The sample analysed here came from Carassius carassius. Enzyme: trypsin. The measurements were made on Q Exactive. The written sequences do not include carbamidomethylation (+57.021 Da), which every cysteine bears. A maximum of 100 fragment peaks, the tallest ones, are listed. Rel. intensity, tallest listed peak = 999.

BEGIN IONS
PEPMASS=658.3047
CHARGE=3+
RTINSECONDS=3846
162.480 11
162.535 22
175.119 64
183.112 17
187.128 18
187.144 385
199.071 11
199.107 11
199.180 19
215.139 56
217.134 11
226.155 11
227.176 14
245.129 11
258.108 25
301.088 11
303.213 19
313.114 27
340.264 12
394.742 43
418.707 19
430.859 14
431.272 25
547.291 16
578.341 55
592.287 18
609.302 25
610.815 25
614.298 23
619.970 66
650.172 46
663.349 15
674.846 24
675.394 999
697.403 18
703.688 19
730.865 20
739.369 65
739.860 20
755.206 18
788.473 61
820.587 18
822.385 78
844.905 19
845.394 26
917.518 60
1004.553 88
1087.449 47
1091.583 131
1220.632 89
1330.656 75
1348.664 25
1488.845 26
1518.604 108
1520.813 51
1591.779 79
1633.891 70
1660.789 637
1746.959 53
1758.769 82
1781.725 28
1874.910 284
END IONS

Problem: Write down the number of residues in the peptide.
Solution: Peptide length = 16 residues.

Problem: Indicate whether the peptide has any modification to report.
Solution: Modified: yes (phosphorylation on S3).

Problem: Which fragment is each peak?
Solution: 175.119 = y1; 303.213 = y2; 431.272 = y3; 578.341 = y4; 675.394 = y5; 788.473 = y6; 394.742 = y6^2+; 917.518 = y7; 1004.553 = y8; 1091.583 = y9; 1220.632 = y10; 610.815 = y10^2+; 674.846 = y11^2+; 739.369 = y12^2+; 1591.779 = y13; 1758.769 = y14; 215.139 = b2; 1660.789 = y14-98; 1087.449 = b10-98; 187.144 = a2; 217.134 = internal-PF-28; 245.129 = internal-PF; 258.108 = internal-EQ

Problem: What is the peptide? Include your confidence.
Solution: TIS[+79.9663]NEQESSELPFQKR
Estimated probability: 98%

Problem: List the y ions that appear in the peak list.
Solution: y1, y2, y3, y4, y5, y6, y7, y8, y9, y10, y11, y12, y13 and y14.

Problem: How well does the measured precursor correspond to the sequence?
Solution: The mass error is -0.8 ppm, as the calculated m/z is 658.3052.

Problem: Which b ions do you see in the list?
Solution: b2.

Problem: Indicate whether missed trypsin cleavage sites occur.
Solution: Cleavage did not occur after K15; the total is 1.